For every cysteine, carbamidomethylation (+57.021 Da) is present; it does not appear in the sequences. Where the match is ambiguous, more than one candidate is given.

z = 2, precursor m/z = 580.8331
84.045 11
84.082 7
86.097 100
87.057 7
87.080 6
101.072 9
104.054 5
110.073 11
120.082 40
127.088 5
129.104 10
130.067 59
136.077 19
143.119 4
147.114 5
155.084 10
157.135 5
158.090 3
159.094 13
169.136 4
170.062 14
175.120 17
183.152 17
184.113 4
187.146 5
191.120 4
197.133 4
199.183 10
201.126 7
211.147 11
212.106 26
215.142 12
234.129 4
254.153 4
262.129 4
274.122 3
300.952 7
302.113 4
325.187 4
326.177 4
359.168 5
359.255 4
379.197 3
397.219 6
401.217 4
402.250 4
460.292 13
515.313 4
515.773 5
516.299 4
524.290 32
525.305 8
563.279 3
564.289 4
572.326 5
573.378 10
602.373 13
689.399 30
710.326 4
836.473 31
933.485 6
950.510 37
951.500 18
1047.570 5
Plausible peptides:
- LPNFSSLNLR | 0.99
Mods: none; Elemental formula: C52H85N15O15; Intensity explained: 53%; Cleavages seen: 7 of 9; Protein: Vimentin (VIM, P08670); Position in protein: 415-424; Neutral mass: 1159.652 Da; Peptide ends: one end was not made by the enzyme; Stretches of unproven order: S6-L7, N8-L9
Peaks accounted for: 86.097 is imm. L/I; 87.057 is imm. N; 120.082 is imm. F; 158.090 is y1-NH3; 175.120 is y1; 183.152 is a2; 201.126 is int SL; 211.147 is b2; 212.106 is int PN; 325.187 is b3; 402.250 is y3; 515.773 is y9-NH3 2+; 524.290 is y9 2+; 572.326 is precursor-NH3 2+; 602.373 is y5; 689.399 is y6; 836.473 is y7; 933.485 is y8-NH3; 950.510 is y8; 1047.570 is y9

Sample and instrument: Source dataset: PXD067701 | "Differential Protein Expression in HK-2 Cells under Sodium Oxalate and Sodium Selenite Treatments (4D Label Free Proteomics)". Sample origin: Homo sapiens. Recorded for this sample: strain: HK-2; material: cells; treatment: sodium oxalate. Digestion was done with trypsin. MS/MS on Q Exactive, fragmentation by HCD.